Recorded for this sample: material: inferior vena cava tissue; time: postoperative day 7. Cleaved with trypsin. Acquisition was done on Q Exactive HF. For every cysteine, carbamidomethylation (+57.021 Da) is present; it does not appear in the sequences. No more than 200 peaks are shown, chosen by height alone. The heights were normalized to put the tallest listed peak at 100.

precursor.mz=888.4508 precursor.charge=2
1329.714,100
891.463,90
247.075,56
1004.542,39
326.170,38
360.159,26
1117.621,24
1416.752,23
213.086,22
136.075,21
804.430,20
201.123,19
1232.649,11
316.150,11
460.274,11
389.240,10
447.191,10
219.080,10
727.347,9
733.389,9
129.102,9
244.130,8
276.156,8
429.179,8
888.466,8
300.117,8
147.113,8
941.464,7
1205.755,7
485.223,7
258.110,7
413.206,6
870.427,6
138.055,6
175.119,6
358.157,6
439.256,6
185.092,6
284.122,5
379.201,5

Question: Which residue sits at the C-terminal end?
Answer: Lysine (K).

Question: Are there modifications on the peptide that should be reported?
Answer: Negative.

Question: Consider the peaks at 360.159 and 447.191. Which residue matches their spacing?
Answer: The two peaks differ by 87.032; this matches serine (S), residue mass 87.032.

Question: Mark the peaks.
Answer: 147.113 y1 +K, 276.156 y2 +E, 389.240 y3 +L, 460.274 y4 +A, 733.389 y6 +CL, 804.430 y7 +A, 891.463 y8 +S, 1004.542 y9 +I, 1117.621 y10 +L, 1232.649 y11 +D, 1329.714 y12 +P, 1416.752 y13 +S, 247.075 b2 +MD, 360.159 b3 +L, 447.191 b4 +S, 129.102 y1-H2O, 429.179 b4-H2O, 219.080 a2, 185.092 internal SP, 201.123 internal LS, 213.086 internal PD, 300.117 internal SPD, 316.150 internal DLS, 326.170 internal PDL, 413.206 internal DLSP, 439.256 internal PDLI

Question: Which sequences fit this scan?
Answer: MDLSPDLISACLALEK
Estimated confidence: almost certain, 99%

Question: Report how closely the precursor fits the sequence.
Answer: Computed m/z 888.4495, giving +1.4 ppm error.

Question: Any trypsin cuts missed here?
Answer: No site was missed.

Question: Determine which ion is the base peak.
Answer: m/z 1329.714: y12, the last 12 residues (PDLISACLALEK), charge 1+.

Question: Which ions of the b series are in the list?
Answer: b2, b3 and b4.